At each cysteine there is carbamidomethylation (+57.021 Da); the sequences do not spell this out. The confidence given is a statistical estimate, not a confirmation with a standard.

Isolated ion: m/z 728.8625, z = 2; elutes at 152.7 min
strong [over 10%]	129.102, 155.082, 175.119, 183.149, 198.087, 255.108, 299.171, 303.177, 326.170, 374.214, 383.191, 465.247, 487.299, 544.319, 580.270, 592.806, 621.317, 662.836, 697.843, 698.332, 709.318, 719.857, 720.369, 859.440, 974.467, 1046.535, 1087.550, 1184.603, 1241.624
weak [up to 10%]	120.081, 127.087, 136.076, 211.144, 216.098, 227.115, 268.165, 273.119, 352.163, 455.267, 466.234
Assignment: GGTGPLDEWGIAGAR
Estimated confidence: high, 99%
Modified residues: none | Monoisotopic mass: 1455.7106 Da | Intensity explained: 88% | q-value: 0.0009 | Observed mass: 1455.710 Da | Residues whose order the peaks leave open: G1-T3, E8-W9, G13-A14
Peaks accounted for: {"y9": 974.467, "y6": 544.319, "y8": 859.440, "y11^2": 592.806, "y4": 374.214, "y11": 1184.603, "y3": 303.177, "y12^2": 621.317, "b4-H2O": 255.108, "y10": 1087.550, "y1": 175.119, "int(GP)": 155.082, "b6-H2O": 465.247, "y12": 1241.624, "int(GPLD)": 383.191, "prec-H2O^2": 719.857, "int(GIAG)": 299.171, "int(PLD)": 326.170, "int(PL-CO)": 183.149, "b8-H2O": 709.318, "y5": 487.299, "y13-H2O^2": 662.836, "b3-H2O": 198.087, "b7-H2O": 580.270, "int(GPL)": 268.165, "int(GP-CO)": 127.087, "b3": 216.098, "b5-H2O": 352.163, "b4": 273.119, "int(PL)": 211.144}

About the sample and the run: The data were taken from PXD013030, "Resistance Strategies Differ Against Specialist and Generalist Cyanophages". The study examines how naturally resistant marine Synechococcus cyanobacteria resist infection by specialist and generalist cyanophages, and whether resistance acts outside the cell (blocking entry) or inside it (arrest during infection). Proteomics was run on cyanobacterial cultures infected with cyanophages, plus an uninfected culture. Cleaved with trypsin. Instrument: Q Exactive; fragmentation: HCD.